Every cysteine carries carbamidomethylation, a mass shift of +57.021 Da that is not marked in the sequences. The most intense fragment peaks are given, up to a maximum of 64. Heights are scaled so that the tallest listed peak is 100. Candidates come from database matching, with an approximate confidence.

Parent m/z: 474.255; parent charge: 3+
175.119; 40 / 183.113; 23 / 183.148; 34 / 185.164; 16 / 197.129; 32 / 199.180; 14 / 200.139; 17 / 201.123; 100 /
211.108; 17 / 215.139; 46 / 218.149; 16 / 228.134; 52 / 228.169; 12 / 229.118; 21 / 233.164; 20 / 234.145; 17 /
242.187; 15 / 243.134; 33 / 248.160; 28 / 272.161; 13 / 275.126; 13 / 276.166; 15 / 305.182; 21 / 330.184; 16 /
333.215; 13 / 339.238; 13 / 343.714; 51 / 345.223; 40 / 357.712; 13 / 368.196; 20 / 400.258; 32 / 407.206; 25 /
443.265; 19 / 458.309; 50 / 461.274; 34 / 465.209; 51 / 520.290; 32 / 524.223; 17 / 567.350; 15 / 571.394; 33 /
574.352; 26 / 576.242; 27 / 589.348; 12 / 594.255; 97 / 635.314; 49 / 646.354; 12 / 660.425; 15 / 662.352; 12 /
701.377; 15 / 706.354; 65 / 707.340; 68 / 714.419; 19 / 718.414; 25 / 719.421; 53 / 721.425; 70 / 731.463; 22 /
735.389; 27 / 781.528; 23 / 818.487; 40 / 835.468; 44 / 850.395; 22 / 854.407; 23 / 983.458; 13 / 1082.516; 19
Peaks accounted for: a(2) 183.148, y(2)-18 200.139, y(2)-17 201.123, y(2) 218.149, y(3) 305.182, b(3) 339.238, b(6)(2+) 357.712, y(4) 465.209, b(5) 567.350, y(5)-18 576.242, y(5) 594.255, y(11)(2+) 662.352, y(6) 707.340, b(6) 714.419, y(7) 854.407, y(8) 983.458, y(9) 1082.516
Possible sequences:
* PLKVEFLECSAK (99%)
Calculated mass: 1419.7432 Da | Explained intensity: 30% | Cleavages seen: 9 of 11 | Measured neutral mass: 1419.743 Da | Cleavage: one end was not made by the enzyme | Order not shown by the fragments: L2-K3, A11-K12

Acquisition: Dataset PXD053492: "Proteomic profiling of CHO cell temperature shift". Sample source (organism): Cricetulus griseus. Proteolysis: trypsin. Instrument: Orbitrap Eclipse (fragmentation by HCD).